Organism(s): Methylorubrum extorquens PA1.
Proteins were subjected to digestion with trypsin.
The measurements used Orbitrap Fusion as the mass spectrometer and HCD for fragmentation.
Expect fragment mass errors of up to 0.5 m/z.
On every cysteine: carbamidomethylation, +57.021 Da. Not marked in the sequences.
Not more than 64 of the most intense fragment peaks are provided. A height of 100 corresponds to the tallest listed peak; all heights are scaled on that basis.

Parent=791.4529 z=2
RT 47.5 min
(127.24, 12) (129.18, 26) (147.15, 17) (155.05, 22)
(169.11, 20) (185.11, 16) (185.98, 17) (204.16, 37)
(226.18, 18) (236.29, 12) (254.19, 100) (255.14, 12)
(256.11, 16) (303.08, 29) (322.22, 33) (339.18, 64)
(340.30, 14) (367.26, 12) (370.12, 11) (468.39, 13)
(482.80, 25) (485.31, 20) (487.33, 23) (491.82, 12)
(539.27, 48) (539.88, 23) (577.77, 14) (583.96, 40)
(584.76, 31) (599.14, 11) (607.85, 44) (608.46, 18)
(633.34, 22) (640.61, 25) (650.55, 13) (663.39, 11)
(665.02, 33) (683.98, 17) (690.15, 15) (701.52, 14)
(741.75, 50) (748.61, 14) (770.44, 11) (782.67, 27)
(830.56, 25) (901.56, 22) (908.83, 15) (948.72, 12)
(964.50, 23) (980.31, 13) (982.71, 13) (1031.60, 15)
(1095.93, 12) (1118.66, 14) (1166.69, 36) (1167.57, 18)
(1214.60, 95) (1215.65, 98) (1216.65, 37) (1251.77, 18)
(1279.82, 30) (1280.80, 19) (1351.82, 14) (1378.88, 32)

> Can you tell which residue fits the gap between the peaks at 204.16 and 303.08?
With a residue mass of 99.07, valine (V) matches the gap of 98.92.

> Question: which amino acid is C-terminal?
Lysine [K].

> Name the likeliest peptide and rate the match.
VRNPEGEVTIAIVGK
Reliability: 0.99

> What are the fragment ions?
129.18	y1-H2O
147.15	y1
204.16	y2
256.11	b2
303.08	y3
370.12	b3
487.33	y5
491.82	b9++
583.96	b11++
640.61	b12++
690.15	b13++
701.52	y7
964.50	b9-H2O
982.71	b9
1166.69	b11
1167.57	b11 M+1
1251.77	a12
1279.82	b12
1280.80	b12 M+1
1378.88	b13

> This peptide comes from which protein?
CTP synthase (pyrG, B7KUU9), residues 283 to 297.

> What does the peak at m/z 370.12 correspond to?
Identity of m/z 370.12: b3 - the first 3 residues (VRN), charge 1+.

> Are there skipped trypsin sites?
1: after R2.

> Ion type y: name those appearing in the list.
y1, y2, y3, y5 and y7.